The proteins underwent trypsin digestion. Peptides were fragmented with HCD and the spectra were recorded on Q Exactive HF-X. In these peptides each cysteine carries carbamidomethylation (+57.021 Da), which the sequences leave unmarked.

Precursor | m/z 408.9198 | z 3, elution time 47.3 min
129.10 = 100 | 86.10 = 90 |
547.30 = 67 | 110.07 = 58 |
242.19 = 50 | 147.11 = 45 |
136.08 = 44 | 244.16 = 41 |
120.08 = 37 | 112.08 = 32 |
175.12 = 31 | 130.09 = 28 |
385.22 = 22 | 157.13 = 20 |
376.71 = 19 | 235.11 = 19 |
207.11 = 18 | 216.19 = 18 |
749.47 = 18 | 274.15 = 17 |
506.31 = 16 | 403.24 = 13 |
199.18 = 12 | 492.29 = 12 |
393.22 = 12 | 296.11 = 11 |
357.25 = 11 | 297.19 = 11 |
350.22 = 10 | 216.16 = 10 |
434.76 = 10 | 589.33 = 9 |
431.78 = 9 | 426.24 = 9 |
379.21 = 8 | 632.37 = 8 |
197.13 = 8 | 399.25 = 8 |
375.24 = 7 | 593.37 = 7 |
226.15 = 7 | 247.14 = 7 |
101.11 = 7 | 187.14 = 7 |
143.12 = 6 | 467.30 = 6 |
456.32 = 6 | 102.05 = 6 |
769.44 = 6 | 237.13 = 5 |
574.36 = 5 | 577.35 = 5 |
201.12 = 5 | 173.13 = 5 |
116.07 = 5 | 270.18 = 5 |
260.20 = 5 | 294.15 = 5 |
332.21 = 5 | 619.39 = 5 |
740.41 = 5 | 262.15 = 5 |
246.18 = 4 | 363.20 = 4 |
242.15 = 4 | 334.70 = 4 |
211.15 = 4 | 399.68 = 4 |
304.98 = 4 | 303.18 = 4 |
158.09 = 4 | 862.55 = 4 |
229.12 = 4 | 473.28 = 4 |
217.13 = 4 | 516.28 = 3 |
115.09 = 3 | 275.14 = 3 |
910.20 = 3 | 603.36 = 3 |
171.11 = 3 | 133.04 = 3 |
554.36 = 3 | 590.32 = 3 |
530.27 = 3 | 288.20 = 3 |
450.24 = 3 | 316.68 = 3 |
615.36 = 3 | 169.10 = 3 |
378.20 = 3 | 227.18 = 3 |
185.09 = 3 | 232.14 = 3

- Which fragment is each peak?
  147.11  y1
244.16  y2
357.25  y3
456.32  y4
593.37  y5
297.19  y5 2+
749.47  y7
375.24  y7 2+
862.55  y8
431.78  y8 2+
467.30  y9 2+
363.20  b3
632.37  b6
769.44  b7
385.22  b7 2+
434.76  b8 2+
129.10  y1-H2O
130.09  y1-NH3
226.15  y2-H2O
274.15  b2-H2O
275.14  b2-NH3
516.28  b5-NH3
615.36  b6-NH3
376.71  b7-NH3 2+
426.24  b8-NH3 2+
101.11  a1
403.24  parent-NH3 3+
143.12  int IG-CO
171.11  int IG
207.11  int YA-CO
211.15  int LP
235.11  int YA
237.13  int VH
270.18  int IGV
294.15  int GVH
350.22  int HVL
393.22  int GVHV
86.10  imm L/I
110.07  imm H
136.08  imm Y

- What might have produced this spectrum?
  KYAIGVHVLPK
Estimated confidence: confident

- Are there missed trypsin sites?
  1 in total, after K1.

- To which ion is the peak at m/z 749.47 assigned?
  The ion at m/z 749.47 is y7, corresponding to the last 7 residues (GVHVLPK), charge 1+.

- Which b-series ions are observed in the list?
  b3, b6, b7 and b8.

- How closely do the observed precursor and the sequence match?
  With a calculated m/z of 408.9203, the error comes to -1.2 ppm.